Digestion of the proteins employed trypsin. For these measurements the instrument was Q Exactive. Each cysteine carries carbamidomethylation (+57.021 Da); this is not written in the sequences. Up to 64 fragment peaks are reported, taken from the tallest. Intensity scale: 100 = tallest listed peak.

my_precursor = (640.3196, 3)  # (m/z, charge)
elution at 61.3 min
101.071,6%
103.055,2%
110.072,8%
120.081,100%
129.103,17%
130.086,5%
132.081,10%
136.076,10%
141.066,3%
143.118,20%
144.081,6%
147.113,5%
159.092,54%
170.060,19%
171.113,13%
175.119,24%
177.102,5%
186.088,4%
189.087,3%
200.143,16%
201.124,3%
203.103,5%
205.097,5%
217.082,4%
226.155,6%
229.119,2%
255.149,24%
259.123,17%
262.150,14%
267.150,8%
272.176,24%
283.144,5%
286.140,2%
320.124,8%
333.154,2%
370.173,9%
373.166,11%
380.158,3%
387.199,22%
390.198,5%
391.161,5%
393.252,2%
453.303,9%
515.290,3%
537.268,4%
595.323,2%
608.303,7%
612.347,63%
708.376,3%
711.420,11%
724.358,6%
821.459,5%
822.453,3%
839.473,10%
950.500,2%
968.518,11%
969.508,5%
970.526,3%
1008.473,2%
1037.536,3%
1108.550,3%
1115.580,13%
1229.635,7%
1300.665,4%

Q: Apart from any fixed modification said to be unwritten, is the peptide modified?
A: No, there is none to report.

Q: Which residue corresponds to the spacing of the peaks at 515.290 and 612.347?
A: Observed 97.057, residue mass 97.053, matched to proline (P).

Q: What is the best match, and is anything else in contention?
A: WLDGFANFEQVPKPDR
Confidence: confident, 99%

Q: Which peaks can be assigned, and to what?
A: 101.07 immonium Q | 120.08 immonium F | 159.09 immonium W | 175.12 y1 | 177.10 internal-GF-CO | 186.09 internal-AN | 201.12 internal-LD-CO | 205.10 internal-GF | 226.16 internal-PK | 229.12 internal-LD | 272.18 a2 | 286.14 internal-LDG | 320.12 internal-DGF | 333.15 internal-FAN | 370.17 y3-NH3 | 387.20 y3 | 391.16 internal-NFE | 515.29 y4 | 595.32 y5-NH3 | 612.35 y5 | 711.42 y6 | 821.46 y7-H2O | 822.45 y7-NH3 | 839.47 y7 | 950.50 y8-H2O | 968.52 y8 | 1115.58 y9 | 1229.64 y10 | 1300.67 y11

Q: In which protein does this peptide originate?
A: Dihydrofolate synthase/folylpolyglutamate synthase (FUT82_04600, A0AAE6ISB3, Treponema phagedenis), residues 11 to 26.